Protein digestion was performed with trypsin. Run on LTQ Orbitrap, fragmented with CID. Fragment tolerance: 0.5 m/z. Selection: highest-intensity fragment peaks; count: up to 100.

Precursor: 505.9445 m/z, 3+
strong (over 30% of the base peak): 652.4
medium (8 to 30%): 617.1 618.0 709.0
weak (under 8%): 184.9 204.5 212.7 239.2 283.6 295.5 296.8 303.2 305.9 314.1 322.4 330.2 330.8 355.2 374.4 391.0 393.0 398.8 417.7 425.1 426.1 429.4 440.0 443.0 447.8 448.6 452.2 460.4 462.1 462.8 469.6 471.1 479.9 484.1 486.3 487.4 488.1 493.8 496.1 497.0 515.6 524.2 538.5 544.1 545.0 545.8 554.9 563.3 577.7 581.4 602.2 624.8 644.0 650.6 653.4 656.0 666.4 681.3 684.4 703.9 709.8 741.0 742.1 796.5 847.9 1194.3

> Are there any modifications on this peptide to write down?
Negative.

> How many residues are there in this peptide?
It has 14 residues.

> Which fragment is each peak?
y9 2+ 545.8, y10 2+ 581.4, y11 2+ 617.1, y12 2+ 652.4, y13 2+ 709.0

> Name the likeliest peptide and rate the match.
VLAAAEVSEDTRVR
Match probability: 0.99

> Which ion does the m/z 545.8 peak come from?
m/z 545.8 corresponds to y9 2+, i.e. the last 9 residues (EVSEDTRVR), charge 2+.